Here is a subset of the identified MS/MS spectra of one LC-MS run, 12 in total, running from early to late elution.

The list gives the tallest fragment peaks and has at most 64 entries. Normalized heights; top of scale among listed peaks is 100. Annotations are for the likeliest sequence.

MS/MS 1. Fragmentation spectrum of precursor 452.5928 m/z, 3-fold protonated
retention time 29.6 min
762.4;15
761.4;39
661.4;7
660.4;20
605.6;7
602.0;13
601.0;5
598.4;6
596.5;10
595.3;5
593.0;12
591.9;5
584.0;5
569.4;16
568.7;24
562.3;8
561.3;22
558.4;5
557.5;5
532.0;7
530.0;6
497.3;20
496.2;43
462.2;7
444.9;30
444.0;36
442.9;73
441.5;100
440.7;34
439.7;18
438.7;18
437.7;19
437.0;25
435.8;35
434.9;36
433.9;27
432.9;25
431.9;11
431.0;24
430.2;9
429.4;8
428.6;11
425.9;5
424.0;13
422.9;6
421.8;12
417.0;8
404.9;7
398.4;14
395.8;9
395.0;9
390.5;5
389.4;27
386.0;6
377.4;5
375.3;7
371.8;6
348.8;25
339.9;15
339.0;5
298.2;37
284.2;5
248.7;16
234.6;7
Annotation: 248.7 (b4(2+)); 298.2 (b5(2+)); 339.9 (b6-18(2+)); 348.8 (b6(2+)); 389.4 (b7-18(2+)); 398.4 (b7(2+)); 431.0 (y8(2+)); 462.2 (y4); 496.2 (b4); 561.3 (y5); 562.3 (y5 iso1); 595.3 (b5); 596.5 (b11-18(2+)); 605.6 (b11(2+)); 660.4 (y6); 661.4 (y6 iso1); 761.4 (y7); 762.4 (y7 iso1)
Potential peptides:
  RTTHVTVVVSEK | 0.99
Calculated mass: 1354.7569 Da | Explained intensity: 31% | Neutral mass: 1354.757 Da

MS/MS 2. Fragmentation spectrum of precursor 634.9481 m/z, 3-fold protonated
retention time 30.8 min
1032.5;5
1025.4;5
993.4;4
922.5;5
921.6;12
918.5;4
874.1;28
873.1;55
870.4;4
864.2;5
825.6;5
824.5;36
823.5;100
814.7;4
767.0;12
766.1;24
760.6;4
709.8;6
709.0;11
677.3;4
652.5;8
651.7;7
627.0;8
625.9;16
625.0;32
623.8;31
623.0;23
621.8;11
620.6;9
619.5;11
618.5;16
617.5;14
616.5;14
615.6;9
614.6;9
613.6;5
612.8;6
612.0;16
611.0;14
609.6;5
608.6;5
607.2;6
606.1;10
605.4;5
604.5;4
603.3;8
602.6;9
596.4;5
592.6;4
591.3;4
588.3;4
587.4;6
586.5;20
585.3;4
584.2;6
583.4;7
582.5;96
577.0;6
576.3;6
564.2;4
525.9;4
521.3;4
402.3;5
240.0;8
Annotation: 240.0 (b3-18); 582.5 (y16(3+)); 586.5 (y11(2+)); 596.4 (b12(2+)); 625.0 (b13(2+)); 651.7 (y12(2+)); 709.0 (y13(2+)); 766.1 (y14(2+)); 823.5 (y15(2+)); 873.1 (y16(2+))
Potential peptides:
  ASVDNNMGSEVSGEHQNK | 0.90
Calculated mass: 1901.8174 Da | Explained intensity: 43% | Neutral mass: 1901.822 Da

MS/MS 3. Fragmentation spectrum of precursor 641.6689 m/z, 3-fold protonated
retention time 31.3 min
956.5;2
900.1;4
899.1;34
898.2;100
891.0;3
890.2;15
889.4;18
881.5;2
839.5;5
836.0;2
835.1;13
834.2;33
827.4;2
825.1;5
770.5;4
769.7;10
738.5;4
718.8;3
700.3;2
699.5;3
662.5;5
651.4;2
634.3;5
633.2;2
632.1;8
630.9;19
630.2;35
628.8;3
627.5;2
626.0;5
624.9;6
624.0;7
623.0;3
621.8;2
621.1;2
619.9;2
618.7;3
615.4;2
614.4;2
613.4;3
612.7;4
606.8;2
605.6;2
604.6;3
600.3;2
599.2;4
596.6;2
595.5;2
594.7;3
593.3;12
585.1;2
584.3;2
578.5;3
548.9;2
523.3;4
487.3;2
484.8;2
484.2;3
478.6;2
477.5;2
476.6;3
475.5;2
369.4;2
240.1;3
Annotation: 240.1 (b2-17); 523.3 (y4); 548.9 (y9(2+)); 593.3 (b10(2+)); 662.5 (y11(2+)); 699.5 (b6); 738.5 (y6); 769.7 (y13(2+)); 834.2 (y14(2+)); 839.5 (y7); 889.4 (y15-18(2+) or y15-17(2+)); 898.2 (y15(2+)); 956.5 (b8)
Potential peptides:
  KQETLVQEQTSQGYKR | 0.99
Calculated mass: 1921.9858 Da | Explained intensity: 45% | Neutral mass: 1921.985 Da

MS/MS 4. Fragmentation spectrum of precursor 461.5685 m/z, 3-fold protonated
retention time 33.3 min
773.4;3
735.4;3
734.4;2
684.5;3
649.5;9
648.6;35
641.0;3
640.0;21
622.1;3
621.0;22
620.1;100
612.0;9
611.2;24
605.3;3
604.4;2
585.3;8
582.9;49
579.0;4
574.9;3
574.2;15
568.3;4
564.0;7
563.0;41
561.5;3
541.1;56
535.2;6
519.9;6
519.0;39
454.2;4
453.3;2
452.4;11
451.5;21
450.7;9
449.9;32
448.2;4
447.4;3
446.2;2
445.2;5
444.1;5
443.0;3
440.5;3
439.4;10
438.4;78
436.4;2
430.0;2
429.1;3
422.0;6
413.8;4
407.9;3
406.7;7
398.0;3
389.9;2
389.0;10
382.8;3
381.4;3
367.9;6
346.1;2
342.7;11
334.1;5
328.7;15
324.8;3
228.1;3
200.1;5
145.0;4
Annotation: 145.0 (b2); 324.8 (y6(2+)); 346.1 (b4); 381.4 (y7(2+)); 519.0 (y9(2+)); 563.0 (y10(2+)); 611.2 (y11-18(2+) or y11-17(2+)); 620.1 (y11(2+)); 648.6 (y12(2+)); 735.4 (b7)
Potential peptides:
  SGNSYLISNDGKK | 0.99
Calculated mass: 1381.6838 Da | Explained intensity: 33% | Neutral mass: 1381.684 Da

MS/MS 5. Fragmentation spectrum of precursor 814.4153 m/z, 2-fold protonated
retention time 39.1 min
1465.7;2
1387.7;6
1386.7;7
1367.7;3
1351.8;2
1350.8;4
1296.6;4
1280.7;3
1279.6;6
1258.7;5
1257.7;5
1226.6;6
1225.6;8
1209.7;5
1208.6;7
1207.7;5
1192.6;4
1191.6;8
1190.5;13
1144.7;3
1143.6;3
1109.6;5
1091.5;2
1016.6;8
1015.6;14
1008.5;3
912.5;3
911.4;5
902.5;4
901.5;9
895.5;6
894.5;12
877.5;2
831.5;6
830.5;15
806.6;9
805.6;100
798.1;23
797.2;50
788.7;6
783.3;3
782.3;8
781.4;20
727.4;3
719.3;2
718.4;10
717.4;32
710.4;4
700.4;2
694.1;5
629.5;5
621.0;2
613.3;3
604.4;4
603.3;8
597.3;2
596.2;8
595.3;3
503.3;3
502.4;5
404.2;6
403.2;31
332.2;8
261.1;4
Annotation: 261.1 (y2); 332.2 (y3); 403.2 (y4); 404.2 (y4 iso1); 502.4 (y5); 595.3 (b5-18); 596.2 (b5-17); 597.3 (b5-17 iso1); 603.3 (y6); 604.4 (y6 iso1); 613.3 (b5); 629.5 (y12(2+)); 700.4 (y7-17); 710.4 (b6-17); 717.4 (y7); 718.4 (y7 iso1); 727.4 (b6); 781.4 (b7-17); 782.3 (b7-17 iso1); 805.6 (parent-18(2+)); 830.5 (y8); 831.5 (y8 iso1); 894.5 (b8-17); 895.5 (b8-17 iso1); 901.5 (y9); 902.5 (y9 iso1); 911.4 (b8); 912.5 (b8 iso1); 1008.5 (b9-17); 1015.6 (y10); 1016.6 (y10 iso1); 1109.6 (b10-17); 1143.6 (y11); 1144.7 (y11 iso1); 1207.7 (b11-18); 1208.6 (b11-17); 1209.7 (b11-17 iso1); 1225.6 (b11); 1226.6 (b11 iso1); 1257.7 (y12); 1258.7 (y12 iso1); 1279.6 (b12-17); 1280.7 (b12-17 iso1); 1296.6 (b12); 1350.8 (b13-17); 1351.8 (b13-17 iso1); 1367.7 (b13); 1386.7 (y13); 1387.7 (y13 iso1)
Potential peptides:
  QIENQNAINTVAANK | 0.90
Calculated mass: 1626.8325 Da | Explained intensity: 76% | Neutral mass: 1626.816 Da

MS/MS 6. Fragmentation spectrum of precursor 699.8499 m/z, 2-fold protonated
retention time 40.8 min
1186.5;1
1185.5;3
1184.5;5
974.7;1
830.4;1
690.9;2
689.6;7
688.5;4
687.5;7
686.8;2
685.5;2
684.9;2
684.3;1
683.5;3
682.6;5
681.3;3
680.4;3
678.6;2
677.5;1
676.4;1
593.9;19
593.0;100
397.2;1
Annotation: 397.2 (y3); 593.0 (y10(2+)); 1184.5 (y10); 1185.5 (y10 iso1)
Potential peptides:
  TLPEQGNYVYSK | 0.90
Calculated mass: 1397.6827 Da | Explained intensity: 61% | Neutral mass: 1397.685 Da

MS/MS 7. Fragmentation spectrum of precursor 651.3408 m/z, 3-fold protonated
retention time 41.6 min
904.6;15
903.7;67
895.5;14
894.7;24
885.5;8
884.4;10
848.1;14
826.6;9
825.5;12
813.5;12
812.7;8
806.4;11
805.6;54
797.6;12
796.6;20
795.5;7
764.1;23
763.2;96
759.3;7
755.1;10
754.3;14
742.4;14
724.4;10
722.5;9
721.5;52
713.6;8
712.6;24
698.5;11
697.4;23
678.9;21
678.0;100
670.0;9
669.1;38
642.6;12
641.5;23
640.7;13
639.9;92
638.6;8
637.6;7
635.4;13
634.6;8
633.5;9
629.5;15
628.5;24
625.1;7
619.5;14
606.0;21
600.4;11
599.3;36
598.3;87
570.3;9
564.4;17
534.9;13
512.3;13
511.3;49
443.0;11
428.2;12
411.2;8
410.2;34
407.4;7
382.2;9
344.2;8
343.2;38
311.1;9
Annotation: 311.1 (b3-18); 343.2 (y3); 410.2 (b4-18); 411.2 (b4-18 iso1); 428.2 (b4); 443.0 (b9(2+)); 511.3 (y5); 512.3 (y5 iso1); 534.9 (y10(2+)); 564.4 (b11(2+)); 570.3 (y11(2+)); 598.3 (y6); 599.3 (y6 iso1); 606.0 (y12(2+)); 628.5 (b12(2+)); 669.1 (b13-18(2+)); 678.0 (b13(2+)); 697.4 (y7); 698.5 (y7 iso1); 721.5 (b14(2+)); 724.4 (b7-18); 742.4 (b7); 763.2 (y15(2+)); 795.5 (b8-18); 805.6 (b16(2+)); 812.7 (y16(2+)); 813.5 (b8); 825.5 (y8); 848.1 (y17(2+)); 884.4 (b9); 885.5 (b9 iso1); 903.7 (b18(2+))
Potential peptides:
  EQAVSQVAANEQVSPAPVK | 0.99
Calculated mass: 1951.0011 Da | Explained intensity: 65% | Neutral mass: 1951.001 Da

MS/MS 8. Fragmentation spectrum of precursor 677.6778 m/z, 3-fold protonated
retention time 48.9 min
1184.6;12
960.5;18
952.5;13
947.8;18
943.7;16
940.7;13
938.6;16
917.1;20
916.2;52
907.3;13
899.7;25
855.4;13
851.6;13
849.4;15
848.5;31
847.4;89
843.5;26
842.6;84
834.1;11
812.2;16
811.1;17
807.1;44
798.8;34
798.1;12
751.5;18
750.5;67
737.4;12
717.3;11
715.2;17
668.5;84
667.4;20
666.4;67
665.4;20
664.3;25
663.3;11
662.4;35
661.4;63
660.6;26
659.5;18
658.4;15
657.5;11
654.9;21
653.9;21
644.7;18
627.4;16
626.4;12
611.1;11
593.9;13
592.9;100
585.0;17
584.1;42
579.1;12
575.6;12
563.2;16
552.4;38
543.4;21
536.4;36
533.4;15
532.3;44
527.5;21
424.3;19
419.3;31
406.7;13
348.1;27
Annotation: 348.1 (y3); 419.3 (y4); 424.3 (y7(2+)); 532.3 (y5); 533.4 (y5 iso1); 536.4 (b9(2+)); 592.9 (b10(2+)); 658.4 (a6); 661.4 (y6); 662.4 (y6 iso1); 737.4 (y12(2+)); 750.5 (b12(2+)); 807.1 (b13(2+)); 842.6 (b14(2+)); 847.4 (y7); 848.5 (y7 iso1); 851.6 (y14(2+)); 899.7 (b15(2+)); 916.2 (y15(2+)); 960.5 (y8); 1184.6 (b10)
Potential peptides:
  VTENNKQQELWEIANSK | 0.99
Calculated mass: 2030.0069 Da | Explained intensity: 48% | Neutral mass: 2030.012 Da

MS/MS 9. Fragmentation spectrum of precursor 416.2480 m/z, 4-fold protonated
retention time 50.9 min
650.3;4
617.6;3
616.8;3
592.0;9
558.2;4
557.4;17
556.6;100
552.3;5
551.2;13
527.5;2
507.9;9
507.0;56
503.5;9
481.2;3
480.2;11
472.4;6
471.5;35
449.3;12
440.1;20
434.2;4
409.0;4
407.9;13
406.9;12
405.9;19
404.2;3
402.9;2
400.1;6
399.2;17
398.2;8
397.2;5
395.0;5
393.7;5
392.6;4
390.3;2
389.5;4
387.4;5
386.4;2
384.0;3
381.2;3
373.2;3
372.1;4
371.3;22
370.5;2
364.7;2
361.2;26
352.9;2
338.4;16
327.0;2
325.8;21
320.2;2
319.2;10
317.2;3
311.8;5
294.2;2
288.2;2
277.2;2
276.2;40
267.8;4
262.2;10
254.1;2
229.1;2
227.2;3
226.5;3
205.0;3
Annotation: 276.2 (b5(2+)); 325.8 (b6(2+)); 338.4 (y10(3+)); 361.2 (b7(2+)); 371.3 (y3-18 or y11(3+)); 471.5 (y9(2+)); 480.2 (b4); 481.2 (b4 iso1); 507.0 (y10(2+)); 551.2 (b5); 552.3 (b5 iso1); 556.6 (y11(2+)); 592.0 (y12(2+)); 650.3 (b6)
Potential peptides:
  DHQVAVAGLAVIVNKK | 0.90
Calculated mass: 1660.9624 Da | Explained intensity: 56% | Neutral mass: 1660.963 Da

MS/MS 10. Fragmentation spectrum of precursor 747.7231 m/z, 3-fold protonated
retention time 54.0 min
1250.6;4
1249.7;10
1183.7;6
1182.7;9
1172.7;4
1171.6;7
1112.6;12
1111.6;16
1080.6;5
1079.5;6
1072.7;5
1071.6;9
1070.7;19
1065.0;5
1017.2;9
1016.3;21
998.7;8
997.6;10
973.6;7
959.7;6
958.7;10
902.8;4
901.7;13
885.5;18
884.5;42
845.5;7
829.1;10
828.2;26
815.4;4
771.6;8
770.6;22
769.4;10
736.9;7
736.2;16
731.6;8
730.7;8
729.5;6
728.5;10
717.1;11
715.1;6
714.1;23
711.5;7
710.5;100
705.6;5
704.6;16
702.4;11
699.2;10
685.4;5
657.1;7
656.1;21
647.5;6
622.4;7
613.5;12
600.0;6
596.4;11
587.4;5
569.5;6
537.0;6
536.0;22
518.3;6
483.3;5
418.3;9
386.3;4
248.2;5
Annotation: 518.3 (y5); 536.0 (y10(2+)); 587.4 (b5); 600.0 (y11(2+)); 699.2 (b12(2+)); 702.4 (b6); 710.5 (y19(3+)); 714.1 (y13(2+)); 728.5 (y7-18); 729.5 (y7-18 iso1); 770.6 (y14(2+)); 815.4 (b7); 828.2 (y15(2+)); 845.5 (y8); 901.7 (y16(2+)); 958.7 (y17(2+)); 973.6 (y9); 1016.3 (y18(2+)); 1070.7 (y10); 1071.6 (y10 iso1); 1171.6 (b10); 1172.7 (b10 iso1)
Potential peptides:
  LPDNFDINNKPQVEVSINGK | 0.99
Calculated mass: 2240.1437 Da | Explained intensity: 47% | Neutral mass: 2240.147 Da

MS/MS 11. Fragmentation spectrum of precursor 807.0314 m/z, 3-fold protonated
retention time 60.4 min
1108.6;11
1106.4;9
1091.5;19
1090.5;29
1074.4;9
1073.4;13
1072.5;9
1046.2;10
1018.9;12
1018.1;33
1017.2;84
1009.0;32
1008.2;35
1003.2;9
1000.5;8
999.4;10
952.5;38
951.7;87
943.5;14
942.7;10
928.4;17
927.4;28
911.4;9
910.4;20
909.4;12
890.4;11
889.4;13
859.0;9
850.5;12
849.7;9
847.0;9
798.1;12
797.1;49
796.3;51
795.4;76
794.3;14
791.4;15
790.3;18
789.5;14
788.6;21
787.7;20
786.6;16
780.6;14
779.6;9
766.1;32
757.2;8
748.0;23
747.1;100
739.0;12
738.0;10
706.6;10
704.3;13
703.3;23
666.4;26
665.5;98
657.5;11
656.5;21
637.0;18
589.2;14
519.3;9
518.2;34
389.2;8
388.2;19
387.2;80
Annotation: 387.2 (y3); 388.2 (y3 iso1); 518.2 (y4); 519.3 (y4 iso1); 589.2 (y5); 637.0 (y11(2+)); 665.5 (y12(2+)); 703.3 (y6); 704.3 (y6 iso1); 747.1 (y13(2+)); 766.1 (b14(2+)); 847.0 (y15(2+)); 859.0 (b15(2+)); 889.4 (y7); 909.4 (b8-18); 910.4 (b8-17); 911.4 (b8-17 iso1); 927.4 (b8); 928.4 (b8 iso1); 951.7 (b17(2+)); 1008.2 (b18-18(2+)); 1017.2 (b18(2+)); 1072.5 (b9-18); 1073.4 (b9-17); 1074.4 (b9-17 iso1); 1090.5 (b9); 1091.5 (b9 iso1)
Potential peptides:
  FYSNTNSIYGPANTWNAMPDR | 0.90
Calculated mass: 2418.0699 Da | Explained intensity: 55% | Neutral mass: 2418.072 Da

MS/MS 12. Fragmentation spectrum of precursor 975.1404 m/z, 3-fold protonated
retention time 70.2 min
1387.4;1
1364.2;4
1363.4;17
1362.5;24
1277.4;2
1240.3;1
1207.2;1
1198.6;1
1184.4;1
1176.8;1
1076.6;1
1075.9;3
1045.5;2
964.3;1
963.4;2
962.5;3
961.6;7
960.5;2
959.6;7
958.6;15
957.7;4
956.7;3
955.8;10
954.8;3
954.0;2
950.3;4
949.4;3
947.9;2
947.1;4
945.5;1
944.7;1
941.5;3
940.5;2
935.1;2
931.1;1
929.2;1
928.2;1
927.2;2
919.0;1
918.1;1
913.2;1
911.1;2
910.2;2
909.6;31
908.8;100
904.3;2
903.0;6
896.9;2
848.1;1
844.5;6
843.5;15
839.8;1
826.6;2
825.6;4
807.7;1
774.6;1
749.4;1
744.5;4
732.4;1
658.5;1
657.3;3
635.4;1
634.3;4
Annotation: 843.5 (b8-18); 844.5 (b8-18 iso1); 908.8 (y25(3+)); 958.6 (y8); 959.6 (y8 iso1); 1362.5 (y25(2+))
Potential peptides:
  TVPFDTISTGIDAGKFDLSANDFSYNK | 0.90
Calculated mass: 2922.3923 Da | Explained intensity: 48% | Neutral mass: 2922.399 Da

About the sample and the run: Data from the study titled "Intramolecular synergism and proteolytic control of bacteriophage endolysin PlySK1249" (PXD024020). The study covers Streptococcus agalactiae FSL S3-026 and Streptococcus dysgalactiae subsp. equisimilis SK1249. The study examines how the multidomain architecture of the Streptococcus dysgalactiae phage endolysin PlySK1249 (amidase, LysM binding and CHAP endopeptidase domains) contributes to lysis and how host cell wall proteases cleave it. LC-MS/MS was used for three purposes: peptidoglycan digests from the full enzyme and truncated constructs, gel bands of proteolysed endolysin, and size-exclusion fractions of a cell wall protein extract, to identify the proteases. Digested with trypsin. Fragment masses are of low resolution, good to about 0.5 m/z.